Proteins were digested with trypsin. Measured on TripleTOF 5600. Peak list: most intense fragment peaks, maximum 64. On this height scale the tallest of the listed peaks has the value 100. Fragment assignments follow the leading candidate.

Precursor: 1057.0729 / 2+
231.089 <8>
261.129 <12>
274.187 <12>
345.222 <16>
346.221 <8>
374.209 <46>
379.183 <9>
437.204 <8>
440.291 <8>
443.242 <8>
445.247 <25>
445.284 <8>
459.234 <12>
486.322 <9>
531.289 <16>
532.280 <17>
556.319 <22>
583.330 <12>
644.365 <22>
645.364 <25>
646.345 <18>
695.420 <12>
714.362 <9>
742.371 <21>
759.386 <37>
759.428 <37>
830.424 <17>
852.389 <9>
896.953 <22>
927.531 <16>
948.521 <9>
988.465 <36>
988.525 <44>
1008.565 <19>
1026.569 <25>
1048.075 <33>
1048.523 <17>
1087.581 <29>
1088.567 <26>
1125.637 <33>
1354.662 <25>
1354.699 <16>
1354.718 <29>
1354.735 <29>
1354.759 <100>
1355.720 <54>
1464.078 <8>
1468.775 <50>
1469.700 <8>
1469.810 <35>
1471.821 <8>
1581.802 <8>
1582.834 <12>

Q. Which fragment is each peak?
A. 261.129: b2, 274.187: y2, 345.222: y3, 346.221: a3, 374.209: b3, 445.247: b4, 531.289: y5, 532.280: b5, 644.365: y6, 645.364: b6, 742.371: b7-NH3, 759.386: b7, 830.424: y8, 988.525: y10, 1008.565: b10-H2O, 1026.569: b10, 1048.075: parent-H2O^2, 1048.523: parent-NH3^2, 1087.581: y11, 1088.567: y11 M+1, 1125.637: b11, 1354.735: b14, 1468.775: y15, 1469.810: b15, 1582.834: b16

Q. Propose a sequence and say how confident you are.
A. M[+15.9949]LLASLNPAVVSAADIADAVR
Match confidence: very strong, 99%
Competing matches: none

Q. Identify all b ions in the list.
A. b2, b3, b4, b5, b6, b7, b10, b11, b14, b15 and b16.